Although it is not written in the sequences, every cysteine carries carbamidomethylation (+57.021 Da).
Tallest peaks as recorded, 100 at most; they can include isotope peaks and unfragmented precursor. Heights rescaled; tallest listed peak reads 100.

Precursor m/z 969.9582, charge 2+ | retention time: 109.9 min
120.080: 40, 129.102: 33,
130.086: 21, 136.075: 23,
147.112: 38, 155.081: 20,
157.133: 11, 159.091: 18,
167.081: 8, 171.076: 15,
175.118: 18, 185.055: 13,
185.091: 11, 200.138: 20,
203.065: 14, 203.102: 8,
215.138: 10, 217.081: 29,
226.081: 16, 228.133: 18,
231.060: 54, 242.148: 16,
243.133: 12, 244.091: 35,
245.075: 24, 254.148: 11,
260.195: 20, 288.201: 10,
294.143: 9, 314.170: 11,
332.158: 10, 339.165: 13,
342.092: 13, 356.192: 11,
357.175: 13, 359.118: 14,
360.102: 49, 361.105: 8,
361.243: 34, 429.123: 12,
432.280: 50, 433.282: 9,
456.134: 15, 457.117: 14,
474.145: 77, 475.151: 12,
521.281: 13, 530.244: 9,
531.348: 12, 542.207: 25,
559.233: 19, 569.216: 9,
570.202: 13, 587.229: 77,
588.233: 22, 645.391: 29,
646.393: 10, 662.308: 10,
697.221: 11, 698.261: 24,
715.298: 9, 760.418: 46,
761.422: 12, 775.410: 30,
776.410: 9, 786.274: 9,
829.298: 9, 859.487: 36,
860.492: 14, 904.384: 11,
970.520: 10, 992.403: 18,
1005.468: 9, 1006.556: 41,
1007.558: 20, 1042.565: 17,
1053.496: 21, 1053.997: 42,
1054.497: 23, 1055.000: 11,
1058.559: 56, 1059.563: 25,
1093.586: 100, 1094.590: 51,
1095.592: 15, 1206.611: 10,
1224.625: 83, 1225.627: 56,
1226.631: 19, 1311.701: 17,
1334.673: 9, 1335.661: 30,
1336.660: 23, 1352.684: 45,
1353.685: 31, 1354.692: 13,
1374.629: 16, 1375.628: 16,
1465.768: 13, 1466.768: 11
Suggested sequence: DDENLQMSFVDNVATLK
Confidence: 0.99
Calculated mass: 1937.9041 Da | Precursor mass error: -1.1 ppm | Explained intensity: 72% | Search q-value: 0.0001 | Protein match: Titin (Ttn, A2ASS6) | Organism: Mus musculus
Fragment annotation: [(1093.586, "y10+"), (1224.625, "y11+"), (474.145, "b4+"), (587.229, "b5+"), (1225.627, "y11+ isotope"), (231.060, "b2+"), (1094.590, "y10+ isotope"), (432.280, "y4+"), (360.102, "b3+"), (760.418, "y7+"), (1352.684, "y12+"), (1006.556, "y9+"), (120.080, "imm(F)"), (147.112, "y1+"), (859.487, "y8+"), (244.091, "int. EN"), (361.243, "y3+"), (129.102, "y1-H2O+"), (1353.685, "y12+ isotope"), (1335.661, "y12-NH3+"), (645.391, "y6+"), (217.081, "int. DE-CO"), (245.075, "int. DE"), (698.261, "b6-NH3+"), (1336.660, "y12-NH3+ isotope"), (588.233, "b5+ isotope"), (130.086, "y1-NH3+"), (1007.558, "y9+ isotope"), (200.138, "int. NL-CO"), (260.195, "y2+"), (1226.631, "y11+ 2nd isotope"), (559.233, "a5+"), (228.133, "int. NL"), (242.148, "int. LQ"), (226.081, "int. EN-H2O"), (456.134, "b4-H2O+"), (1095.592, "y10+ 2nd isotope"), (203.065, "a2+"), (457.117, "b4-NH3+"), (359.118, "int. DEN"), (860.492, "y8+ isotope"), (570.202, "b5-NH3+"), (342.092, "b3-H2O+"), (357.175, "int. ENL"), (339.165, "int. ENL-H2O"), (1354.692, "y12+ 2nd isotope"), (1465.768, "y13+"), (531.348, "y5+"), (761.422, "y7+ isotope"), (475.151, "b4+ isotope"), (1466.768, "y13+ isotope"), (356.192, "int. NLQ"), (1206.611, "y11-H2O+"), (215.138, "int. TL"), (646.393, "y6+ isotope"), (829.298, "b7-NH3+"), (433.282, "y4+ isotope"), (1334.673, "y12-H2O+"), (569.216, "b5-H2O+"), (361.105, "b3+ isotope")]

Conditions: The sample derives from Mus musculus. Experimental condition: strain: C57BL/6J; material: quadriceps muscle; extract: multiplexed kinase inhibitor bead enrichment. The peptides come from proteins digested with trypsin. Data were collected with HCD fragmentation on Q Exactive HF.